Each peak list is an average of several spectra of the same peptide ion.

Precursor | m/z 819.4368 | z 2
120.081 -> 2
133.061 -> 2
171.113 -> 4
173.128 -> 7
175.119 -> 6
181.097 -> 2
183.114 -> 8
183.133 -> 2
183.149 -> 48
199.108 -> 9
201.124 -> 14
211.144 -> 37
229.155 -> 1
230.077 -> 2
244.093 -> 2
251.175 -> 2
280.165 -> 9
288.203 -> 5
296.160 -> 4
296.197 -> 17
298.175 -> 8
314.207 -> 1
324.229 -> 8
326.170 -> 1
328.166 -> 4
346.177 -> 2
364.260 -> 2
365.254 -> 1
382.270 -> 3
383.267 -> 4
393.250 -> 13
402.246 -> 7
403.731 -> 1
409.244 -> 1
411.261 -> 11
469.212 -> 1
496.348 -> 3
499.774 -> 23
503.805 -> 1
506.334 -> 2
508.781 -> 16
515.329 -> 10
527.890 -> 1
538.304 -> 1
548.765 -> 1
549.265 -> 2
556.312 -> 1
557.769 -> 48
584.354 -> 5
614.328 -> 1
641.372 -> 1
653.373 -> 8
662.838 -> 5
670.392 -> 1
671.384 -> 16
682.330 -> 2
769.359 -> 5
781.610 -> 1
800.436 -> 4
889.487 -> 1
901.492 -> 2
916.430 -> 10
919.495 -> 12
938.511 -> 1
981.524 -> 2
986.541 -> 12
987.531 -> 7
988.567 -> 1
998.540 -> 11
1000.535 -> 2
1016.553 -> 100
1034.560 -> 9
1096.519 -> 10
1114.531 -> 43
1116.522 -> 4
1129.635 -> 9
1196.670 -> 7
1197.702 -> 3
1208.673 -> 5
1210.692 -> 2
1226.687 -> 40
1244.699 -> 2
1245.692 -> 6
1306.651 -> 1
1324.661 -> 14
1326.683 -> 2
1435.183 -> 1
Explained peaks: 120.081 imm F | 171.113 int(PT-CO) | 173.128 a2+ | 175.119 y1+ | 181.097 int(PT-H2O) | 183.114 b2-H2O+ | 183.149 int(LP-CO) | 199.108 int(PT) | 201.124 b2+ | 211.144 int(LP) | 280.165 int(SLP-H2O) | 288.203 y2+ | 296.197 b3-H2O+ | 298.175 int(SLP) | 314.207 b3+ | 324.229 int(LPL) | 328.166 int(PTF-H2O) | 346.177 int(PTF) | 383.267 a4+ | 393.250 b4-H2O+ | 402.246 y3+ | 409.244 int(PLPT) | 411.261 b4+ | 506.334 b5-H2O+ | 508.781 y9-H3PO4++ | 515.329 y4+ | 548.765 y9-H2O++ | 556.312 int(PLPTF) | 557.769 y9++ | 584.354 y5-H3PO4+ | 662.838 y11++ | 670.392 y12-H3PO4++ | 671.384 y6-H3PO4+ | 682.330 y5+ | 769.359 y6+ | 916.430 y7+ | 919.495 y8-H3PO4+ | 1016.553 y9-H3PO4+ | 1096.519 y9-H2O+ | 1114.531 y9+ | 1129.635 y10-H3PO4+ | 1226.687 y11-H3PO4+ | 1306.651 y11-H2O+ | 1324.661 y11+
Plausible peptides: {"ISLPLPTFSS(+79.97)LNLR": "confident"}
Chemical formula: C72H121N18O23P; Calculated mass: 1636.8590 Da; Matched intensity: 79%; From protein: Vimentin (Vim, P20152); Species: Mus musculus; Residues whose order the peaks leave open: I1-S2, P6-T7

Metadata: Material from Mus musculus was analysed. Fragmentation: HCD.